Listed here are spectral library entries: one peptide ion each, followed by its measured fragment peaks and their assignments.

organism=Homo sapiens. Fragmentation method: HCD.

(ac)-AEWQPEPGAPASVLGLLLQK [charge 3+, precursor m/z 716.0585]
114.0555 6 b1
130.0654 5
132.0812 10
141.1027 4 internal AP-CO
147.1132 4 y1
155.0819 11 internal PG
159.0921 100 immonium W
169.0974 4 internal AP
170.0605 6
187.0870 5
199.1084 6 internal PE-CO
226.1191 15 internal QP
227.1030 13 internal PE
238.1190 8
243.0980 8 b2
257.1609 5 y2-H2O
258.1451 8 y2-NH3
270.1240 7
275.1720 6 y2
280.1087 6
284.1974 7 internal LGL
298.1191 45
315.1457 22 internal WQ
337.1878 4
388.2563 10 y3
394.2089 6 internal PGAPA
401.1829 10 a3
426.1787 4
429.1777 12 b3
452.2151 10 internal QPEP
501.3410 10 y4
569.8641 5 y11++
614.4239 5 y5
671.4462 30 y6
682.4197 15 y14++
784.5309 18 y7
883.5974 4 y8
970.6316 9 y9
1138.7231 19 y11
1363.8356 5 y14
Estimated probability: 0.99